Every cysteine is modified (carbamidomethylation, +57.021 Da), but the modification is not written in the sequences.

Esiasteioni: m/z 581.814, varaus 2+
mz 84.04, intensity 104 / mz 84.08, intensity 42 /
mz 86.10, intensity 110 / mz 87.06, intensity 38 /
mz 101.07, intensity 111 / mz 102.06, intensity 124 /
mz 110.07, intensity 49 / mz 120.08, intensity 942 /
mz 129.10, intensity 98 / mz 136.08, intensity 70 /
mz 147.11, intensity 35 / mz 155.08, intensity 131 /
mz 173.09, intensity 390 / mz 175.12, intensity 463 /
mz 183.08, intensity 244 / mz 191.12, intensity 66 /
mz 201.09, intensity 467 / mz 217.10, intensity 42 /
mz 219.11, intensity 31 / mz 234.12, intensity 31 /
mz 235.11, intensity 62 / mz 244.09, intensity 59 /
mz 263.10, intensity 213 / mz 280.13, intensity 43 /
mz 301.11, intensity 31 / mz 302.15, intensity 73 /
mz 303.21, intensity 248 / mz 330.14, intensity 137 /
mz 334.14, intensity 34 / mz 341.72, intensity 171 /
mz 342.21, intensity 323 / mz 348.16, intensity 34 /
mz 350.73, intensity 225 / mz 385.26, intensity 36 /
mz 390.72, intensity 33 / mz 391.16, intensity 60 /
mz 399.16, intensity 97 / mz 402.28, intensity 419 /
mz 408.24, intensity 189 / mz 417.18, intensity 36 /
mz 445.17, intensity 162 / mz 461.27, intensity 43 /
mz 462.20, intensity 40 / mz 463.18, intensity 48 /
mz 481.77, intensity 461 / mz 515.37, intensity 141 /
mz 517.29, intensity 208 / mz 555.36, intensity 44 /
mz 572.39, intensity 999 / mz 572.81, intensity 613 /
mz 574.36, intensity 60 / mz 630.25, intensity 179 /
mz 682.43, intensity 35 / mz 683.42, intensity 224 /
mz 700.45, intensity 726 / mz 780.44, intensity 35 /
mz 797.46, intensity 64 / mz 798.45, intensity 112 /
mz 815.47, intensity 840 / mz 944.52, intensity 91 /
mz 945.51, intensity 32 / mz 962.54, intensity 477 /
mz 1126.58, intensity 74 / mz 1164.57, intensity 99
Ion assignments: y5 = 572.39, F immonium = 120.08, y7 = 815.47, y6 = 700.45, parent-H2O++ = 572.81, y8 = 962.54, b2 = 201.09, y1 = 175.12, y8++ = 481.77, y3 = 402.28, a2 = 173.09, y6-NH3++ = 342.21, y2 = 303.21, b2-H2O = 183.08, y6++ = 350.73, y6-NH3 = 683.42, int FD = 263.10, y9++ = 517.29, y7++ = 408.24, b6-H2O = 630.25, b4-H2O = 445.17, y4 = 515.37, b3-H2O = 330.14, a1 = 102.06, y7-NH3 = 798.45, Q immonium = 101.07, L/I immonium = 86.10, E-H2O immonium = 84.04, y8-H2O = 944.52, int AF-CO = 191.12, y7-H2O = 797.46, int FD-CO = 235.11, int FDQ = 391.16, b4 = 463.18, y5-NH3 = 555.36, K-NH3 immonium = 84.08, int AFDQ = 462.20, y3-NH3 = 385.26, b3 = 348.16, int AFD = 334.14, y8-NH3 = 945.51, int AF = 219.11, int DQG = 301.11
Rank 1: EAFDQGIVKR
Posterior probability: 99%
Calculated mass: 1161.6142 Da
Protein match: NADP-dependent oxidoreductase domain-containing protein (SMACR_06811, A0A8S8ZJY3)
Species: Sordaria macrospora

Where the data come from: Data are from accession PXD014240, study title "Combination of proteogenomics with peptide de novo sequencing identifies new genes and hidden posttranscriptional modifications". The analysed material came from Sordaria macrospora. Sample conditions: strain: R19027 (wild type); genotype: wild type; genome: PRJNA391581; material: mycelium; time: 7 days; medium: BMM liquid medium; method: trypsin digestion, pH 8. Protease for the digest: trypsin.